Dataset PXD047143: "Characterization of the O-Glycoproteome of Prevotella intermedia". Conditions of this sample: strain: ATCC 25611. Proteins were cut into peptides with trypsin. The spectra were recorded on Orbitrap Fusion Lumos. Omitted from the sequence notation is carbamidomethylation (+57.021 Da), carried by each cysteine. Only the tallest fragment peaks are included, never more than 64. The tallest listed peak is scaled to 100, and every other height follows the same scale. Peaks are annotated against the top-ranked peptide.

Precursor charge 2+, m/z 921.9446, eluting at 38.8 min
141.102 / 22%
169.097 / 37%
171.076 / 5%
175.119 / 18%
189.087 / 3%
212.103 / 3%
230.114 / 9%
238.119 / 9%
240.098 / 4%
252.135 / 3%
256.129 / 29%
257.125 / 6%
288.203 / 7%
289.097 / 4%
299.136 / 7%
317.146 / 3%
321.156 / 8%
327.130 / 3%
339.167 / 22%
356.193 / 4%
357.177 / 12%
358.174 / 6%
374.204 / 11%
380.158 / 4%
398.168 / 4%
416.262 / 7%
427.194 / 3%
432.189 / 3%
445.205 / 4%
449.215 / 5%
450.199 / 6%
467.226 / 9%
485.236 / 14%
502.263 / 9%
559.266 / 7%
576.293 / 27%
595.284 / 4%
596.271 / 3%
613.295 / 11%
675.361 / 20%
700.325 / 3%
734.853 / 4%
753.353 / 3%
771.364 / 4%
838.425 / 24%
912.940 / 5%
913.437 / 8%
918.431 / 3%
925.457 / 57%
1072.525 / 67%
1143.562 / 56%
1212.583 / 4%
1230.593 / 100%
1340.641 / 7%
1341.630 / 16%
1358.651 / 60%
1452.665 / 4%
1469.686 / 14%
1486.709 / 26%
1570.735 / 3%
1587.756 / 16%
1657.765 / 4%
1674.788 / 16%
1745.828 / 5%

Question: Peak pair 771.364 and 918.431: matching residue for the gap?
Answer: The two peaks differ by 147.067; this matches phenylalanine (F), residue mass 147.068.

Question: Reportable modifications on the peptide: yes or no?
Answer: None.

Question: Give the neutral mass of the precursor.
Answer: The neutral mass is 1841.875 Da, from (m/z − 1.00728) × 2.

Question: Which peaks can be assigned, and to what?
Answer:
1230.593	y10
1072.525	y8
1358.651	y11
925.457	y7
1143.562	y9
169.097	b2
256.129	b3
576.293	y4
1486.709	y12
838.425	y6
141.102	a2
339.167	b4-H2O
675.361	y5
175.119	y1
1341.630	y11-NH3
1674.788	y14
1587.756	y13
485.236	b5
1469.686	y12-NH3
357.177	b4
613.295	b6
230.114	int(TQ)
238.119	b3-H2O
467.226	b5-H2O
913.437	precursor-NH3++
299.136	int(STQ-H2O)
559.266	y4-NH3
288.203	y2
416.262	y3
1340.641	y11-H2O
257.125	int(QQ)
358.174	int(TQQ)
1745.828	y15
171.076	int(ST-H2O)
912.940	precursor-H2O++
445.205	int(STQQ)
1212.583	y10-H2O
734.853	y12-H2O++
771.364	b8
595.284	b6-H2O
1657.765	y14-NH3
289.097	int(CQ)
700.325	b7
753.353	b8-H2O
317.146	int(STQ)
596.271	b6-NH3
189.087	int(ST)
1570.735	y13-NH3
918.431	b9
212.103	int(TQ-H2O)

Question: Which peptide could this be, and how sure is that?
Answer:
1) PASTQQSAFSYVCQLR [99%]

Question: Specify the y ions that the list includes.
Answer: y1, y2, y3, y4, y5, y6, y7, y8, y9, y10, y11, y12, y13, y14 and y15.

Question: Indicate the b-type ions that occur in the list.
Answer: b2, b3, b4, b5, b6, b7, b8 and b9.